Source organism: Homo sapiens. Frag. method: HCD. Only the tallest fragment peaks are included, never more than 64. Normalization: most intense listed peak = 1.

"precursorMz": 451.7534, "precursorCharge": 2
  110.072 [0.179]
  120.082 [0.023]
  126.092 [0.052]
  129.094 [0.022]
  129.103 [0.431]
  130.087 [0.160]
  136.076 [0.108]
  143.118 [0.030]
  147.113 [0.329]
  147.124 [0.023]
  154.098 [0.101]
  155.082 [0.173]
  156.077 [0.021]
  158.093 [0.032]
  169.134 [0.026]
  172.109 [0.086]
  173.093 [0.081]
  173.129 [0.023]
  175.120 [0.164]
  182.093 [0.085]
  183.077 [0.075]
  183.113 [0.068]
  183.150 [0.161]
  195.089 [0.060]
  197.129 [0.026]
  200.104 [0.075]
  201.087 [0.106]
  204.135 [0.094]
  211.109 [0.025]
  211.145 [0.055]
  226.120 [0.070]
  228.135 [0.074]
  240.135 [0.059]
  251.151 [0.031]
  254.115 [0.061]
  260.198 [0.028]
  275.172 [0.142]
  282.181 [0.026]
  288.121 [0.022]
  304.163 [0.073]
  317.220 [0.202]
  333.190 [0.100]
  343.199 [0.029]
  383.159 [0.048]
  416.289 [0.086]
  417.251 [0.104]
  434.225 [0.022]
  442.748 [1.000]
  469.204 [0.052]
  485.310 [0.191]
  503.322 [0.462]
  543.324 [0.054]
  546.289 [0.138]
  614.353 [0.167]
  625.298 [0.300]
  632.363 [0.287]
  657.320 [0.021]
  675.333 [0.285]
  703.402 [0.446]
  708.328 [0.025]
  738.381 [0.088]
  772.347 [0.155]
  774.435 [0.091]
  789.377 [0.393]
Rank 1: QAAESVGIK (99%)
Chemical formula: C38H67N11O14
Calculated mass: 901.4869 Da
Matched intensity: 61%
Protein match: Cytospin-A (SPECC1L, Q69YQ0)
Stretches of unproven order: none
Peak annotations:
129.103	y1-H2O
130.087	y1-NH3
147.113	y1
172.109	a2
173.093	internal AE-CO
182.093	b2-H2O
183.077	b2-NH3
200.104	b2
201.087	internal AE
254.115	b3-NH3
260.198	y2
288.121	internal AES
317.220	y3
343.199	y7-H2O^2
383.159	b4-NH3
416.289	y4
442.748	parent-H2O^2
469.204	b5-H2O
485.310	y5-H2O
503.322	y5
614.353	y6-H2O
625.298	b7-H2O
632.363	y6
703.402	y7
738.381	b8-H2O
774.435	y8